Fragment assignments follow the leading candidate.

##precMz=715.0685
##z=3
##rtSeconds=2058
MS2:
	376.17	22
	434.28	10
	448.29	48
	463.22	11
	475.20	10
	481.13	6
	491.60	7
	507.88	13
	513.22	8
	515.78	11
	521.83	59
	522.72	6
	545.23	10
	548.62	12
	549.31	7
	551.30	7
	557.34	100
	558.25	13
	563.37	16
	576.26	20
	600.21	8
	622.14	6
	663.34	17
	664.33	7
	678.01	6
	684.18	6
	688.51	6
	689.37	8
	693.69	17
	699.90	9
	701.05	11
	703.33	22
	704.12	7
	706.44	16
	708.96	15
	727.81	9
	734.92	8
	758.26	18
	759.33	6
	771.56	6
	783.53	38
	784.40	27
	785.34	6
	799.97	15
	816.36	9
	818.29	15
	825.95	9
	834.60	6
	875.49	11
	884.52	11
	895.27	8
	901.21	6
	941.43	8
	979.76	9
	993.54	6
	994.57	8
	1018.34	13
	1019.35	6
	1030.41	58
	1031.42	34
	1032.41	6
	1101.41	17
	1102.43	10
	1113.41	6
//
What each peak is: {"376.17": "y1", "448.29": "b6^2", "475.20": "y2", "515.78": "y7^2", "521.83": "b7^2", "545.23": "b3", "551.30": "y8^2", "557.34": "b8^2", "576.26": "y3", "663.34": "b10^2", "684.18": "y10-H2O^2", "689.37": "y4", "693.69": "y10^2", "708.96": "precursor-H2O^3", "727.81": "b11^2", "758.26": "b5", "759.33": "b5 isotope", "799.97": "y12^2", "818.29": "y5", "825.95": "b13-H2O^2", "875.49": "b14-H2O^2", "884.52": "b14^2", "895.27": "b6", "1030.41": "y7", "1031.42": "y7 isotope", "1101.41": "y8", "1102.43": "y8 isotope", "1113.41": "b8"}
Candidates, best first:
  [TMT6plex]-SLDVNHFAPDELTVK[TMT6plex], 0.99
Modified residues: a TMT 6/10/11-plex tag on the N-terminus and a TMT 6/10/11-plex tag on K15; Intensity explained: 61%; Source protein: Heat shock protein beta-1 (HSPB1, P04792); Order not fixed by the main ion series: S1-D3, V4-N5, P9-D10

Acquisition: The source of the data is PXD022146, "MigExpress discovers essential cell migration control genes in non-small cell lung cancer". Organism(s): Homo sapiens. Experimental condition: material: cultured cells (cell lysate); medium: RPMI with 10% FBS. The protease used was trypsin. MS instrument: Orbitrap Fusion Lumos | fragmentation: CID. Low-resolution MS/MS; allow 0.5 m/z on fragment masses.